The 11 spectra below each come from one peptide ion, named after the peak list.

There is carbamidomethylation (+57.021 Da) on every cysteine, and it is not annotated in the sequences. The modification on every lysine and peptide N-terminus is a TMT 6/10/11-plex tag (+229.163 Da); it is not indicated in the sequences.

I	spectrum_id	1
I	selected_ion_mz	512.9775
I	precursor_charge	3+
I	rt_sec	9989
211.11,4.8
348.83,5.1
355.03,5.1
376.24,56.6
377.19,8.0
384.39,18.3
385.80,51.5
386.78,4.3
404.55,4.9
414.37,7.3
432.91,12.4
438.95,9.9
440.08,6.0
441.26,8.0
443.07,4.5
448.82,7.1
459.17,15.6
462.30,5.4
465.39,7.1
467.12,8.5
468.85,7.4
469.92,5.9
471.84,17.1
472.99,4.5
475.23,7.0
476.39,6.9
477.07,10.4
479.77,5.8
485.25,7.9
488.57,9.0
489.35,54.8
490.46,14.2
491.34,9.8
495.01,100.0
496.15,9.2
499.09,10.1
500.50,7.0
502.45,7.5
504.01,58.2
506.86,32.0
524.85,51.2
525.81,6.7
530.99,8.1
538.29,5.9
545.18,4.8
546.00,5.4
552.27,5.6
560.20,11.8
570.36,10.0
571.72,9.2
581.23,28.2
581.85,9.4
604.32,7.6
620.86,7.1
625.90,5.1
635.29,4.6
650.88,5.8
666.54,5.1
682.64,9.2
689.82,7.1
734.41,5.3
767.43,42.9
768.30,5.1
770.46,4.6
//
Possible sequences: {"NM[+15.9949]LYPLALK": "99%"}
Calculated mass: 1535.9151 Da | Bonds covered: 5 of 8 | Source protein: UDP-glucuronosyltransferase 1A5 (Ugt1a5, Q64638) | Protein's organism: Rattus norvegicus
Identified fragments:
* 376.24 = y1
* 489.35 = y2
* 770.46 = y5
* 385.80 = y5^2+
* 467.12 = y6^2+
* 604.32 = b3
* 767.43 = b4
* 384.39 = b4^2+
* 432.91 = b5^2+
* 524.85 = b7^2+
* 581.23 = b8^2+
* 377.19 = y1 isotope
* 490.46 = y2 isotope
* 768.30 = b4 isotope

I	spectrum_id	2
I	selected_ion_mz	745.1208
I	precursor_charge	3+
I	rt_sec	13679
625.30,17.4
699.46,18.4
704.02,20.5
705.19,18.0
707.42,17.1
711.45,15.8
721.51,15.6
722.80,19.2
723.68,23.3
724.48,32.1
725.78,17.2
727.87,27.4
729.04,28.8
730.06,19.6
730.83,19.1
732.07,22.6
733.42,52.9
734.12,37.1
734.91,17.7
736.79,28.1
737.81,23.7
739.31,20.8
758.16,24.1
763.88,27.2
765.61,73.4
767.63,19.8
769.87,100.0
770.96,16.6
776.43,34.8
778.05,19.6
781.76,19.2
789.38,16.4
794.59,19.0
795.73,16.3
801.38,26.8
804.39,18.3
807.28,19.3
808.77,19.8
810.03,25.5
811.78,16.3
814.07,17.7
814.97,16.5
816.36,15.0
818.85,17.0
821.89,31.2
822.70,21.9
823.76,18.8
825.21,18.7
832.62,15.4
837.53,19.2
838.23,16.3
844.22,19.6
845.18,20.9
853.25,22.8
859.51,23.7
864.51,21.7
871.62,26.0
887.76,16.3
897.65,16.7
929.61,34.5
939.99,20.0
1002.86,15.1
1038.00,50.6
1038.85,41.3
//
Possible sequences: {"SALEQLLGAMGSLKK": "90%"}
Calculated mass: 2232.3484 Da | Bonds covered: 3 of 14 | Source protein: Transmembrane protein 176B (Tmem176b, Q925D4) | Protein's organism: Rattus norvegicus
Identified fragments:
* 733.42 = y2
* 625.30 = y8^2+
* 929.61 = b14^2+

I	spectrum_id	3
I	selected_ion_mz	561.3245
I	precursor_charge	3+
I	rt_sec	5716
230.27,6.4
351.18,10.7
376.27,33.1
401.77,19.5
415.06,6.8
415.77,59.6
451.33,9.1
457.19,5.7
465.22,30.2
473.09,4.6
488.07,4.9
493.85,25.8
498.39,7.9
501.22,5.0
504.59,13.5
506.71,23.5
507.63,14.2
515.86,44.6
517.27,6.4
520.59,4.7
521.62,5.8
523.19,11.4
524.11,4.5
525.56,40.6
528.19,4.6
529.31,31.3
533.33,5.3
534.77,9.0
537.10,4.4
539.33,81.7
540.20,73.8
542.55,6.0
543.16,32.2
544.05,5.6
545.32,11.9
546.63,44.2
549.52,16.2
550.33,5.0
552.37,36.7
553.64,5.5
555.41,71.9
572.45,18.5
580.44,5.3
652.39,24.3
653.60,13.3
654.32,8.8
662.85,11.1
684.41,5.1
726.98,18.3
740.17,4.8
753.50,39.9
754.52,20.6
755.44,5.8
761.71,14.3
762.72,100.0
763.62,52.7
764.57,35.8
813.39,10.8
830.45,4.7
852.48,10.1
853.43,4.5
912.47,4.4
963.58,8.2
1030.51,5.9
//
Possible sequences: {"SRNNEVTLYK": "99%"}
Calculated mass: 1680.9565 Da | Bonds covered: 6 of 9
Identified fragments:
* 376.27 = y1
* 539.33 = y2
* 652.39 = y3
* 753.50 = y4
* 852.48 = y5
* 351.18 = b4^2+
* 830.45 = b5
* 415.77 = b5^2+
* 465.22 = b6^2+
* 1030.51 = b7
* 515.86 = b7^2+
* 572.45 = b8^2+
* 654.32 = b9^2+
* 963.58 = y6-H2O
* 684.41 = b4-NH3
* 912.47 = b6-NH3
* 506.71 = b7-H2O^2+
* 555.41 = p-H2O^3+
* 754.52 = y4 isotope
* 853.43 = y5 isotope

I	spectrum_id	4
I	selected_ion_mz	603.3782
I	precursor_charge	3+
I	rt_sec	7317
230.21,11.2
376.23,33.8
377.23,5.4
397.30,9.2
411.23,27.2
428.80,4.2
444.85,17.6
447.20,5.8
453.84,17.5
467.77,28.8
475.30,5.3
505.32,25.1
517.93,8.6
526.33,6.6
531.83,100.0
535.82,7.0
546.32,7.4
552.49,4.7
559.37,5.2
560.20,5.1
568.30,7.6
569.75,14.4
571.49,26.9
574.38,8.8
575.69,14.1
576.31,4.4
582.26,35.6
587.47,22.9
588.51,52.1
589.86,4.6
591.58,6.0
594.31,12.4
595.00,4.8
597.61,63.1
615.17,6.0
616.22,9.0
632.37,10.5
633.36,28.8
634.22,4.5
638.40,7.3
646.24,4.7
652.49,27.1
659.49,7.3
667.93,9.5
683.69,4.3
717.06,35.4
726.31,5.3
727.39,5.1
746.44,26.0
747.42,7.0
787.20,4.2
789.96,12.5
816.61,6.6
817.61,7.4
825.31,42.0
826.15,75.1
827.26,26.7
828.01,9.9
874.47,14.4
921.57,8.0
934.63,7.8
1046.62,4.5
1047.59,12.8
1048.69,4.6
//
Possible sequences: {"KSFIQLQEK": "99%"}
Calculated mass: 1807.1176 Da | Bonds covered: 7 of 8 | Source protein: Cytochrome P450 2B3 (Cyp2b3, P13107) | Protein's organism: Rattus norvegicus
Identified fragments:
* 376.23 = y1
* 505.32 = y2
* 633.36 = y3
* 746.44 = y4
* 874.47 = y5
* 587.47 = b1
* 411.23 = b3^2+
* 934.63 = b4
* 467.77 = b4^2+
* 531.83 = b5^2+
* 588.51 = b6^2+
* 652.49 = b7^2+
* 717.06 = b8^2+
* 597.61 = p-H2O^3+
* 377.23 = y1 isotope
* 634.22 = y3 isotope
* 747.42 = y4 isotope

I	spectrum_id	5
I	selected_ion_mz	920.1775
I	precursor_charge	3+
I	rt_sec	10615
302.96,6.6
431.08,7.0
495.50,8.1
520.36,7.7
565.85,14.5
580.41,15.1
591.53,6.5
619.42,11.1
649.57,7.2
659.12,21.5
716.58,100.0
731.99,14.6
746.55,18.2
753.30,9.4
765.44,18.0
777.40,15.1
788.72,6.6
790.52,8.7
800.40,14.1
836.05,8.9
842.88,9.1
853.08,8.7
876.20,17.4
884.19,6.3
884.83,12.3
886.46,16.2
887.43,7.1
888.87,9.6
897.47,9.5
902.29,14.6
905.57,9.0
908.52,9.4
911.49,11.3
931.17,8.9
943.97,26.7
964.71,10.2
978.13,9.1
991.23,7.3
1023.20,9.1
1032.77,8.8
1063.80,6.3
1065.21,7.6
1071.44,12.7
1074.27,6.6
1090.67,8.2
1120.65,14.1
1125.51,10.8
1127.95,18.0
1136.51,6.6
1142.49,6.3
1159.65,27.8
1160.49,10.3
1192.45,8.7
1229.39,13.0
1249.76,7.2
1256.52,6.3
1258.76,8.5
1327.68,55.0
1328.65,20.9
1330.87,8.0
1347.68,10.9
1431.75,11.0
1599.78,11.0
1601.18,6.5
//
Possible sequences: {"KLWPFVSDPAPVSSSQAAVSAR": "90%"}
Calculated mass: 2757.5219 Da | Bonds covered: 8 of 21 | Source protein: Syntaxin binding protein 2 (Stxbp2, A0A8I5ZT02) | Protein's organism: Rattus norvegicus
Identified fragments:
* 876.20 = y9
* 1159.65 = y12
* 580.41 = y12^2+
* 1327.68 = y14
* 765.44 = y16^2+
* 888.87 = y18^2+
* 886.46 = b3
* 565.85 = b5^2+
* 659.12 = b7^2+
* 1431.75 = b8
* 716.58 = b8^2+
* 1599.78 = b10
* 800.40 = b10^2+
* 1142.49 = y12-NH3
* 887.43 = b3 isotope
* 1160.49 = y12 isotope
* 1328.65 = y14 isotope

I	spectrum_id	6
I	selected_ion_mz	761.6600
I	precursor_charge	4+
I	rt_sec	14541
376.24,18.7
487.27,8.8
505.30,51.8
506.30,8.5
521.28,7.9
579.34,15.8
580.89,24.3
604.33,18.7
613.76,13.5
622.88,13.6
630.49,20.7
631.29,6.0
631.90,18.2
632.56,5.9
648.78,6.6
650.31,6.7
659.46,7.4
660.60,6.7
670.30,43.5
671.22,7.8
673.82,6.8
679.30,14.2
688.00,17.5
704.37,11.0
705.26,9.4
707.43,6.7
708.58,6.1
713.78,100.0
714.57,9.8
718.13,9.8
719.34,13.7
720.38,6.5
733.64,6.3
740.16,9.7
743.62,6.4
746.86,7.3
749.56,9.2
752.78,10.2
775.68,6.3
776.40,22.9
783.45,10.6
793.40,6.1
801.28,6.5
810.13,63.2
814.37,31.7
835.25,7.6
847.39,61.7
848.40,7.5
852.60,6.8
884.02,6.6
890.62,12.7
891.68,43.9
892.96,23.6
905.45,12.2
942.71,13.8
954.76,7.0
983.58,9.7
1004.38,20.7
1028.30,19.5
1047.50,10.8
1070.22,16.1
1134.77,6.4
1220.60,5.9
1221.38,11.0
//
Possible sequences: {"SGSTWIGEIVDMIYKEGDVEK": "99%"}
Calculated mass: 3042.6192 Da | Bonds covered: 12 of 20 | Source protein: Sulfotransferase 1E1 (Sult1e1, P52844) | Protein's organism: Rattus norvegicus
Identified fragments:
* 376.24 = y1
* 505.30 = y2
* 604.33 = y3
* 719.34 = y4
* 776.40 = y5
* 905.45 = y6
* 631.90 = y7^2+
* 892.96 = y11^2+
* 942.71 = y12^2+
* 1047.50 = b8
* 580.89 = b9^2+
* 630.49 = b10^2+
* 688.00 = b11^2+
* 810.13 = b13^2+
* 891.68 = b14^2+
* 1070.22 = b15^2+
* 1134.77 = b16^2+
* 1220.60 = b18^2+
* 487.27 = y2-H2O
* 884.02 = y11-H2O^2+
* 506.30 = y2 isotope

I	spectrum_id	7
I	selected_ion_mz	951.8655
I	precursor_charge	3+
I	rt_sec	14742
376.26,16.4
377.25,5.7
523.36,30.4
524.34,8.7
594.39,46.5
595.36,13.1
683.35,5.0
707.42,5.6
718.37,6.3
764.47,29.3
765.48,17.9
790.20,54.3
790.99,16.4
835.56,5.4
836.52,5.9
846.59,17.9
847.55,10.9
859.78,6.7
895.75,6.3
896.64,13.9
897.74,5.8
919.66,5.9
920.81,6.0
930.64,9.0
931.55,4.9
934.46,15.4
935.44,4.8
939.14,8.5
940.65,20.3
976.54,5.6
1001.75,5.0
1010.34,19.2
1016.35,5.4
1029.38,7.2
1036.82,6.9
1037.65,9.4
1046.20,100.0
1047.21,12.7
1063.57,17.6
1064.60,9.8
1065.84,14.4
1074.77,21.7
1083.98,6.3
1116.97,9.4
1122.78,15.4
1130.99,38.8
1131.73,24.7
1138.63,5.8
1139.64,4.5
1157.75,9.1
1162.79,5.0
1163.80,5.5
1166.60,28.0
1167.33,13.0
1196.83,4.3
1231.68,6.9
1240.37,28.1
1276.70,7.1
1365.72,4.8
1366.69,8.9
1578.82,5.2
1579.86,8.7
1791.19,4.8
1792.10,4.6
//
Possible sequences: {"DFLLQEYGGLNVLVNNAGIAFK": "99%"}
Calculated mass: 2852.5842 Da | Bonds covered: 12 of 21
Identified fragments:
* 376.26 = y1
* 523.36 = y2
* 594.39 = y3
* 707.42 = y4
* 764.47 = y5
* 835.56 = y6
* 1063.57 = y8
* 1162.79 = y9
* 718.37 = b4
* 1138.63 = b7
* 1365.72 = b10
* 683.35 = b10^2+
* 1578.82 = b12
* 790.20 = b12^2+
* 1791.19 = b14
* 1010.34 = b16^2+
* 1130.99 = b19^2+
* 1166.60 = b20^2+
* 846.59 = b13^2+ or b5
* 377.25 = y1 isotope
* 524.34 = y2 isotope
* 595.36 = y3 isotope
* 765.48 = y5 isotope
* 1064.60 = y8 isotope
* 1139.64 = b7 isotope
* 1792.10 = b14 isotope

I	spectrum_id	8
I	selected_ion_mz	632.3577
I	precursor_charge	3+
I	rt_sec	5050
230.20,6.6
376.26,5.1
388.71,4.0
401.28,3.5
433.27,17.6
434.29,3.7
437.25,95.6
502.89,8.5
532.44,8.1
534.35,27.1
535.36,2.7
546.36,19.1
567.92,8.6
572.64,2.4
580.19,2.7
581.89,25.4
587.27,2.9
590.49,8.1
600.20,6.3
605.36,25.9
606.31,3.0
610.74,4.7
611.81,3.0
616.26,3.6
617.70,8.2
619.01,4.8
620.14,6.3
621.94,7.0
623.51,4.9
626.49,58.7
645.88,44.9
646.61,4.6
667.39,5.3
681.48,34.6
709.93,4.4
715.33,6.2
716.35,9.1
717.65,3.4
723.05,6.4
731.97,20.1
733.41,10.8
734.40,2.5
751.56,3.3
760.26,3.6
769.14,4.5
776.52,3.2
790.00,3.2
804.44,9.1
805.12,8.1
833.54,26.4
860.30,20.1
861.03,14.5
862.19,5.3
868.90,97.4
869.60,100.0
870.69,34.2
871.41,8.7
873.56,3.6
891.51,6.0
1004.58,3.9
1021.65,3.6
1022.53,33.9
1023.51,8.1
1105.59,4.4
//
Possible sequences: {"GGGKDMSAQATGK": "99%"}
Calculated mass: 1894.0551 Da | Bonds covered: 11 of 12 | Source protein: Alanine--tRNA ligase, cytoplasmic (Aars1, P50475) | Protein's organism: Rattus norvegicus
Identified fragments:
* 376.26 = y1
* 433.27 = y2
* 534.35 = y3
* 605.36 = y4
* 733.41 = y5
* 804.44 = y6
* 891.51 = y7
* 1022.53 = y8
* 776.52 = y11^2+
* 805.12 = y12^2+
* 401.28 = b3
* 873.56 = b5
* 437.25 = b5^2+
* 1004.58 = b6
* 546.36 = b7^2+
* 581.89 = b8^2+
* 645.88 = b9^2+
* 681.48 = b10^2+
* 731.97 = b11^2+
* 587.27 = y4-H2O
* 715.33 = y5-H2O
* 716.35 = y5-NH3
* 502.89 = b6^2+ or y8-H2O^2+
* 626.49 = p-H2O^3+
* 434.29 = y2 isotope
* 535.36 = y3 isotope
* 606.31 = y4 isotope
* 734.40 = y5 isotope
* 1023.51 = y8 isotope

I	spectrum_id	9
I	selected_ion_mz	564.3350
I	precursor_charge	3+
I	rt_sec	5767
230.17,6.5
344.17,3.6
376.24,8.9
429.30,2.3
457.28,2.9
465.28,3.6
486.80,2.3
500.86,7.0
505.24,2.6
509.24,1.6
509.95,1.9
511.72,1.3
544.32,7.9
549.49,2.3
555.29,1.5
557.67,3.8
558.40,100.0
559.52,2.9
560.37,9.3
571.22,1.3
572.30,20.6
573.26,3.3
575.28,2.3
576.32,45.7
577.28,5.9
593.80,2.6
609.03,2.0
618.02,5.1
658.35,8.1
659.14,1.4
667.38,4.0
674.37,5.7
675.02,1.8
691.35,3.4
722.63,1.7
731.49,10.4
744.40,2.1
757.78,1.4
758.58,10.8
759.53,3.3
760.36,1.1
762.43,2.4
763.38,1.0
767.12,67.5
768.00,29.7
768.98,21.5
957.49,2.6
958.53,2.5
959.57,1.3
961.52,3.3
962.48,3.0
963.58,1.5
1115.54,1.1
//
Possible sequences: {"NLDKADAEK": "99%"}
Calculated mass: 1689.9870 Da | Bonds covered: 8 of 8 | Source protein: Glucokinase regulatory protein (Gckr, Q07071) | Protein's organism: Rattus norvegicus
Identified fragments:
* 376.24 = y1
* 505.24 = y2
* 576.32 = y3
* 691.35 = y4
* 762.43 = y5
* 560.37 = y6^2+
* 618.02 = y7^2+
* 344.17 = b1
* 457.28 = b2
* 572.30 = b3
* 465.28 = b4^2+
* 500.86 = b5^2+
* 593.80 = b7^2+
* 658.35 = b8^2+
* 744.40 = y5-H2O
* 429.30 = a2
* 544.32 = a3
* 573.26 = b3 isotope
* 577.28 = y3 isotope
* 763.38 = y5 isotope

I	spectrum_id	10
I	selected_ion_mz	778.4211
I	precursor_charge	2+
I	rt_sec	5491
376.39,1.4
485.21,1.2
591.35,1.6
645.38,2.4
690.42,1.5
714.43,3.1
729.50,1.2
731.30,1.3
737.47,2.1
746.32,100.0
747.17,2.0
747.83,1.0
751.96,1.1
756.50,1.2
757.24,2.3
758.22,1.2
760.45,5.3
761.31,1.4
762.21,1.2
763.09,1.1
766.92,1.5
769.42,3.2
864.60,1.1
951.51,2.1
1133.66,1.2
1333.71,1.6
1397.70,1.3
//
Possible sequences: {"EM[+15.9949]VSSSVSGAK": "90%"}
Calculated mass: 1554.8329 Da | Bonds covered: 2 of 10 | Source protein: Perilipin (Plin3, A0A8I6A147) | Protein's organism: Rattus norvegicus
Identified fragments:
* 591.35 = y4
* 951.51 = y8
* 760.45 = y6-NH3
* 769.42 = p-H2O^2+

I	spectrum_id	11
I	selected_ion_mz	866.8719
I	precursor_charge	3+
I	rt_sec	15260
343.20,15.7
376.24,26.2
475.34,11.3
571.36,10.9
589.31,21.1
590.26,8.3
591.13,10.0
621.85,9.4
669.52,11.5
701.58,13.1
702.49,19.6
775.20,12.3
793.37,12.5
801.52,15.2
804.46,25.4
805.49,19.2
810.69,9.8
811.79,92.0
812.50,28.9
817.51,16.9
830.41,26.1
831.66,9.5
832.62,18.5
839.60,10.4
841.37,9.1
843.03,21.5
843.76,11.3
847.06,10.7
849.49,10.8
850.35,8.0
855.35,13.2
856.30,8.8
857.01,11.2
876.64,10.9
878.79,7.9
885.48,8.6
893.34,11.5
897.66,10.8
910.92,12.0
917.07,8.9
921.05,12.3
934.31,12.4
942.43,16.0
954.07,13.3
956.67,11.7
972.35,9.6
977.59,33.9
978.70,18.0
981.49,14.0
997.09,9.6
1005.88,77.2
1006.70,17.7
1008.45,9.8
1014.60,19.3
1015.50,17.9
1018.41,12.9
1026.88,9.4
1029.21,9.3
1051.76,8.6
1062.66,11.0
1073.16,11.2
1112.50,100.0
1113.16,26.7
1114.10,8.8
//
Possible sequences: {"LPPGPIPLPIIGNIFQLNVK": "99%"}
Calculated mass: 2597.6078 Da | Bonds covered: 11 of 19
Identified fragments:
* 376.24 = y1
* 475.34 = y2
* 589.31 = y3
* 702.49 = y4
* 830.41 = y5
* 977.59 = y6
* 849.49 = y13^2+
* 343.20 = b1
* 804.46 = b6
* 1014.60 = b8
* 669.52 = b11^2+
* 811.79 = b14^2+
* 1005.88 = b17^2+
* 1062.66 = b18^2+
* 1112.50 = b19^2+
* 571.36 = y3-H2O
* 812.50 = y5-H2O
* 590.26 = y3 isotope
* 978.70 = y6 isotope

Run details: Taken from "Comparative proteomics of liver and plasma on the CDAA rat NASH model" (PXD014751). Sample: Rattus norvegicus. Sample details: strain: Han Wistar (RjHan:WI); time: 12 weeks on diet; diet: CDAA and CSAA animals mixed in one TMT plex. The digesting enzyme was trypsin. Fragmentation: CID; instrument: Orbitrap Fusion Lumos. MS2 resolution: low (0.5 m/z tolerance).